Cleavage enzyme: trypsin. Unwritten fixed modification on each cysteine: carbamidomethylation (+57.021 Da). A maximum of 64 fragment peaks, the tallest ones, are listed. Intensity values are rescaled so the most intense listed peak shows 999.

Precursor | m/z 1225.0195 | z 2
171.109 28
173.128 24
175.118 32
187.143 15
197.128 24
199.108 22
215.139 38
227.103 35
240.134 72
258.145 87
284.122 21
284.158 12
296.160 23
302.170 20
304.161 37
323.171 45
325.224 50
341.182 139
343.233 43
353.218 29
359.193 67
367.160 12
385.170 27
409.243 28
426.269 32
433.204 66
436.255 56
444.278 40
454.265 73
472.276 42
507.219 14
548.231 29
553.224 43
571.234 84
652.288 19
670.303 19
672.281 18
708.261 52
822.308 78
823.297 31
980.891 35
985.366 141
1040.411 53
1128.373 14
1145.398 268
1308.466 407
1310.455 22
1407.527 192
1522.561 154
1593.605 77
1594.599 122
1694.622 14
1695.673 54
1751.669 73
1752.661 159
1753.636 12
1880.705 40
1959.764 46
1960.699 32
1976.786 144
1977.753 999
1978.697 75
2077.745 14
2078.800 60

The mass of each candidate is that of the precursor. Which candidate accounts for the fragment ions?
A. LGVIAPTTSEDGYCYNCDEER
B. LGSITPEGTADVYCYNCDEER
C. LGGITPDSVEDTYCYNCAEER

B
In terms of matched b and y ions, the counts are 9 for A, 18 for B and 3 for C.

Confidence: 0.99
Annotated peaks: 175.118 [y1]; 187.143 [internal IT-CO]; 197.128 [internal IT-H2O]; 199.108 [internal TP]; 215.139 [internal IT]; 227.103 [internal PE]; 240.134 [b3-H2O]; 258.145 [b3]; 284.122 [internal PEG]; 302.170 [internal SIT]; 304.161 [y2]; 353.218 [b4-H2O]; 359.193 [internal GSIT]; 385.170 [internal TPEG]; 433.204 [y3]; 444.278 [a5]; 454.265 [b5-H2O]; 472.276 [b5]; 548.231 [y4]; 571.234 [internal PEGTAD]; 708.261 [y5]; 822.308 [y6]; 985.366 [y7]; 1128.373 [y8-NH3]; 1145.398 [y8]; 1308.466 [y9]; 1407.527 [y10]; 1522.561 [y11]; 1593.605 [y12]; 1594.599 [y12 iso1]; 1751.669 [y14]; 1880.705 [y15]; 1959.764 [y16-H2O]; 1977.753 [y16]; 2078.800 [y17]